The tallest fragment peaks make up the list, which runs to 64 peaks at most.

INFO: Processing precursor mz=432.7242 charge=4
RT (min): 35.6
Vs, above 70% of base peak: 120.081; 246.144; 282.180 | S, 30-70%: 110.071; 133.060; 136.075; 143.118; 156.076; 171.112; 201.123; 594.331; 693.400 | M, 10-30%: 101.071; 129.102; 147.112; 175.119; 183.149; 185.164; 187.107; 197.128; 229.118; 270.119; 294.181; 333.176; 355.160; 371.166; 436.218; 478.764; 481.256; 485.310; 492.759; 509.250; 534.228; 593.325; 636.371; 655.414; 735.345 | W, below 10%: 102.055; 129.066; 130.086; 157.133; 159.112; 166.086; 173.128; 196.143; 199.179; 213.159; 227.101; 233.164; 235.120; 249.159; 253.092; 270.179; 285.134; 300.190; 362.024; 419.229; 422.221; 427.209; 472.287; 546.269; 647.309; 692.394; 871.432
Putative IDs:
- HKVETEFLPLYTNH - 0.98
Molecular formula: C80H118N20O23 | Monoisotopic mass: 1726.8679 Da | Cleavages seen: 7 of 13 | Source protein: Probable voltage-gated potassium channel subunit beta (KAB1, O23016) | Protein positions: 187-200 | Cleavage: one end was not made by the enzyme
Labelled peaks:
- y1, 156.076
- y2, 270.119
- y3, 371.166
- y4, 534.228
- y5, 647.309
- b7, 871.432
- b7^2, 436.218
- b8^2, 492.759
- y2-17, 253.092
- b7-18^2, 427.209
- immonium E, 102.055
- immonium H, 110.071
- immonium F, 120.081
- immonium Y, 136.075

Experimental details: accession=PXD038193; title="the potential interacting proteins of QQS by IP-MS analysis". Sample organism: Arabidopsis thaliana. Experimental condition: material: anthers; time: flower stage 12-15; genotype: QQS overexpression (35S:QQS-Flag); extract: anti-FLAG immunoprecipitation. The digest was prepared with trypsin. MS2 spectra: HCD, acquired on LTQ.